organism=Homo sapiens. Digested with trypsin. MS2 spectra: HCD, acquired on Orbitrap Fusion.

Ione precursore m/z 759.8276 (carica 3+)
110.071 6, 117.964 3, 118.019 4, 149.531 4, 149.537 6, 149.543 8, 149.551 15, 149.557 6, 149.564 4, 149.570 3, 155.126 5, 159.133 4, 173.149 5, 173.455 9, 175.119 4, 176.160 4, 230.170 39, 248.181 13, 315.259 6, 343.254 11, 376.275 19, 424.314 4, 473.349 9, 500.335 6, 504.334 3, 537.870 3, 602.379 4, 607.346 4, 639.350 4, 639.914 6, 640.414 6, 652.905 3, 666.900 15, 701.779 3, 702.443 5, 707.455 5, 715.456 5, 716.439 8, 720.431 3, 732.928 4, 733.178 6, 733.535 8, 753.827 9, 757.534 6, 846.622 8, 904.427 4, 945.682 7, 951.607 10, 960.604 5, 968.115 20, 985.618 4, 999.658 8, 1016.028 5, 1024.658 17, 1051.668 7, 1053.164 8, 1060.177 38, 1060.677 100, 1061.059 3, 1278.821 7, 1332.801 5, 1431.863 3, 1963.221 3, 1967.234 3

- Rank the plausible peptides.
  (tmt)-IGK(tmt)IEGFEVLK(tmt)K(tmt), probability 99%

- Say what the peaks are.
  y1: 376.275
y2: 733.535
y3: 846.622
y4: 945.682
y4++: 473.349
y5++: 537.870
y7: 1278.821
y7++: 639.914
y11++: 968.115
b1: 343.254
b3: 757.534
b5: 999.658
b5++: 500.335
b7++: 602.379
b8: 1332.801
b8++: 666.900
b9: 1431.863
b9++: 716.439
b11++: 951.607
a1: 315.259
precursor-H2O+++: 753.827
tag ion: 230.170
y7++ 13C: 640.414

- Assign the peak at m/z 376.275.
  Ion: y1. m/z: 376.275. Corresponds to the last residue (K), charge 1+.